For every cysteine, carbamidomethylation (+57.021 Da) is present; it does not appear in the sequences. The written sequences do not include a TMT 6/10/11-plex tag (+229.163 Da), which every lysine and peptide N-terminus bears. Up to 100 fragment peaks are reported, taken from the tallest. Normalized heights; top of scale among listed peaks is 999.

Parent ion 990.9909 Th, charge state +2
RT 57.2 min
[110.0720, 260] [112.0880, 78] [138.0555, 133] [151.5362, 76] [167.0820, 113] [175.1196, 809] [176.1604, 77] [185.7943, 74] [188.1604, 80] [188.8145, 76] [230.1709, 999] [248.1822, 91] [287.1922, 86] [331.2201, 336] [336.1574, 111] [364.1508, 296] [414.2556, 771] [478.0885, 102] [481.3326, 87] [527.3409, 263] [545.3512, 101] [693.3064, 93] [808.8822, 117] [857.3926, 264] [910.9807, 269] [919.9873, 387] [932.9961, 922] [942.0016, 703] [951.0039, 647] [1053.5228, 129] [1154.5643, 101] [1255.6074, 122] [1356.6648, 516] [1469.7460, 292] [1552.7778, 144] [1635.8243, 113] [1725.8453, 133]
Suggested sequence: TT(+79.97)ITTTTSSSTTVGSAR (confidence 0.85); alternatively something else (confidence 0.15)
PTMs: phosphorylation on T2
Calculated monoisotopic mass: 1979.9615 Da
Share of listed intensity explained: 53%
Backbone bonds with an ion: 7 of 16
Protein's organism: Mus musculus
Measured neutral mass: 1979.967 Da
Identified fragments: imm. R-17 (112.0880), y1 (175.1196), tag ion (230.1709), b1 (331.2201), b2-98 (414.2556), b3-98 (527.3409), precursor-98^2+ (942.0016), y11 (1053.5228), y12 (1154.5643), y13 (1255.6074), y14 (1356.6648), y15 (1469.7460), y16-98 (1552.7778)

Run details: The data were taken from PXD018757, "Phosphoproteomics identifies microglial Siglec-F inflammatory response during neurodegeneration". The sample originates from Mus musculus. Recorded for this sample: method: TMT labelled, phosphopeptide enrichment, LC-MS/MS. The protease used was trypsin. MS2 fragmentation method: HCD.